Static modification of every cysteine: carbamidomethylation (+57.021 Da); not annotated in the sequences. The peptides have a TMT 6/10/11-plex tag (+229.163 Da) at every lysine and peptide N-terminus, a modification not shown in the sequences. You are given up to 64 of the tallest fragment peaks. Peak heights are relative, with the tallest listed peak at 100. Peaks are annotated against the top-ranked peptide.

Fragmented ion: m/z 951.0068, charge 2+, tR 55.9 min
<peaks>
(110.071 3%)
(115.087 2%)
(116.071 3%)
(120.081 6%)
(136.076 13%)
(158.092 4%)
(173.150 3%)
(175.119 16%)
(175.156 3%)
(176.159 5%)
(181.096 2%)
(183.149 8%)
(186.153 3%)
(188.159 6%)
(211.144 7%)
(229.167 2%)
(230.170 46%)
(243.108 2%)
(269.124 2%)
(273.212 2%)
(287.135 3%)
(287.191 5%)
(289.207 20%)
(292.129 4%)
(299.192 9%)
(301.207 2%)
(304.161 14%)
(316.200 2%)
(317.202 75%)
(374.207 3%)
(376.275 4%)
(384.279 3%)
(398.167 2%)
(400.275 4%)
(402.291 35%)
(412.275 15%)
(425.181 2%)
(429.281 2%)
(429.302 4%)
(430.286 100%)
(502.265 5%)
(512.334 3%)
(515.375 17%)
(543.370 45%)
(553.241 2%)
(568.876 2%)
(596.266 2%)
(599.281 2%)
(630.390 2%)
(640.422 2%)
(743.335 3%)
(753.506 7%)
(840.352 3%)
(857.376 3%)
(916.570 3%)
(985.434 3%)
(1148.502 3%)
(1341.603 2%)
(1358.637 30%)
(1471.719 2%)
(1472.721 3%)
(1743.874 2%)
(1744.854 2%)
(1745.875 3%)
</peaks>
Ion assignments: Imm-F = 120.081 | Imm-Y = 136.076 | y1-NH3 = 158.092 | y1 = 175.119 | int(IP-CO) = 183.149 | int(IP) = 211.144 | cleaved tag = 230.170 | int(QN) = 243.108 | y2-NH3 = 287.135 | a1 = 289.207 | int(YQ) = 292.129 | y2 = 304.161 | b1 = 317.202 | int(PLY) = 374.207 | a2 = 402.291 | b2-H2O = 412.275 | int(NFY) = 425.181 | b2 = 430.286 | int(PLYQ) = 502.265 | a3 = 515.375 | b3 = 543.370 | int(YQNF) = 553.241 | y4 = 596.266 | b4 = 640.422 | y5 = 743.335 | b5 = 753.506 | y6-NH3 = 840.352 | y6 = 857.376 | b6 = 916.570 | y7 = 985.434 | y8 = 1148.502 | y10-NH3 = 1341.603 | y10 = 1358.637 | y11 = 1471.719 | y11 M+1 = 1472.721
Proposed peptide: SLIPLYQNFYEER
Reliability: secure
Modifications: only the fixed ones
Chemical formula: C86[13C]4H134N19[15N]O25
Precursor error: +3.0 ppm
Matched intensity: 85%
Bond coverage: 11 of 12
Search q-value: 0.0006
Protein's organism: Mus musculus
Measured neutral mass: 1899.999 Da

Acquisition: Species sampled: Mus musculus. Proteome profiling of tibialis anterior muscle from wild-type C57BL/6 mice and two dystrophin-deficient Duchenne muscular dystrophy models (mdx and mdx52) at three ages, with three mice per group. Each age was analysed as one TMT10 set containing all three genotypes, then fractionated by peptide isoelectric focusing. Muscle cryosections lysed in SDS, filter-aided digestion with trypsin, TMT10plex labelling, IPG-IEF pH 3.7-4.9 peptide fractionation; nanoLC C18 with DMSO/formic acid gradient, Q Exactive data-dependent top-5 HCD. Sample conditions: strain: C57BL/6 background; material: tibialis anterior muscle; health: mixed: healthy and Duchenne muscular dystrophy models; multiplexed genotypes: wild type, mdx, mdx52 (3 mice each); fraction: IEF fraction 58. For digestion, trypsin was used. Peptides were fragmented with HCD and the spectra were recorded on Q Exactive.